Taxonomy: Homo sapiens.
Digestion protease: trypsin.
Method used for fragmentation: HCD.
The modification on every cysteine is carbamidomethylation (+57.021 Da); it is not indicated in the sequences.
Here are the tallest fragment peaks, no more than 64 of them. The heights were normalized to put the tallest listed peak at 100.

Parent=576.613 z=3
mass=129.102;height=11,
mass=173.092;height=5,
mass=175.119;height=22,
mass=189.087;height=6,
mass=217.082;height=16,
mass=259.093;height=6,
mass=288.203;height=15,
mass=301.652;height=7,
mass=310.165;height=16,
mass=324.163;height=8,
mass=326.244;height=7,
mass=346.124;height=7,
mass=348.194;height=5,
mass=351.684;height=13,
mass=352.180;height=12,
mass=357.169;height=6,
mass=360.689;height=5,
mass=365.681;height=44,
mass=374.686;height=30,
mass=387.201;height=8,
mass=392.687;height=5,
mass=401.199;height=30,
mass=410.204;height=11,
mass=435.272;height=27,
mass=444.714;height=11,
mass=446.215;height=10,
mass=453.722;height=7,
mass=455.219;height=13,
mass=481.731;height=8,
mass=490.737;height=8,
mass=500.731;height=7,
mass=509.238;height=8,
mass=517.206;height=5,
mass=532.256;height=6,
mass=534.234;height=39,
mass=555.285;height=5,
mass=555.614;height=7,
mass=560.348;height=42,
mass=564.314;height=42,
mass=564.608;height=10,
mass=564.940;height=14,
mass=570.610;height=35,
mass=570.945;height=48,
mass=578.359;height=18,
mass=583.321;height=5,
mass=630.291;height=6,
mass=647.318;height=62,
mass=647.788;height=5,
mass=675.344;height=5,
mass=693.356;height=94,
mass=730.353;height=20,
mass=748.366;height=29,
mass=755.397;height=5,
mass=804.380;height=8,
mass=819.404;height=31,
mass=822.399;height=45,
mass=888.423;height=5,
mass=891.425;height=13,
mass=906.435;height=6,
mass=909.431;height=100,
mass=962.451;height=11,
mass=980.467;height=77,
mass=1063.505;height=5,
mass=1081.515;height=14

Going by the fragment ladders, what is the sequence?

The neutral mass is 1726.817 Da for the 3+ precursor at m/z 576.613.

The y series is read from the C-terminus and starts from water plus a proton (19.018):
y1 175.119: +156.101 = R
y2 288.203: +113.084 = L/I
y3 435.272: +147.069 = F
y4 564.314: +129.042 = E
y5 693.356: +129.042 = E
y6 822.399: +129.043 = E
y7 909.431: +87.032 = S
y8 980.467: +71.036 = A
y9 1081.515: +101.048 = T
Spacing between the final y ion and MH+: 646.31 = an unread stretch

b ions: N-terminus first, starting mass one proton (1.007):
b 534.234: +533.227 = an unread stretch
b 647.318: +113.084 = L/I
b 748.366: +101.048 = T
b 819.404: +71.038 = A
b 906.435: +87.031 = S

From these steps alone: (533.227 Da)LTASEEEFLR. L stands for leucine or isoleucine, which have the same mass.

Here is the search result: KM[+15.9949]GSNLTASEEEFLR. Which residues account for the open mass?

Gap 533.227 -> KM[+15.9949]GSN (533.227)
Its calculated mass is 1726.820 Da, and the precursor gives 1726.817.

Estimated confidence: 0.99
Ions assigned: 173.092 TA internal, 175.119 y1+, 189.087 SE-CO internal, 217.082 SE internal, 259.093 EE internal, 288.203 y2+, 324.163 b6++, 346.124 SEE internal, 365.681 b7-H2O++, 374.686 b7++, 401.199 b8-H2O++, 410.204 b8++, 435.272 y3+, 444.714 b9-H2O++, 446.215 y7-H2O++, 453.722 b9++, 455.219 y7++, 481.731 y8-H2O++, 490.737 y8++, 509.238 b10-H2O++, 517.206 b5-NH3+, 532.256 y9-H2O++, 534.234 b5+, 555.285 p-CH4SO+++, 555.614 p-CH4SO+++ isotope, 564.314 y4+, 570.610 p-H2O+++, 570.945 p-H2O+++ isotope, 583.321 b6-CH4SO+, 630.291 b6-NH3+, 647.318 b6+, 675.344 y5-H2O+, 693.356 y5+, 730.353 b7-H2O+, 748.366 b7+, 819.404 b8+, 822.399 y6+, 888.423 b9-H2O+, 891.425 y7-H2O+, 906.435 b9+, 909.431 y7+, 962.451 y8-H2O+, 980.467 y8+, 1063.505 y9-H2O+, 1081.515 y9+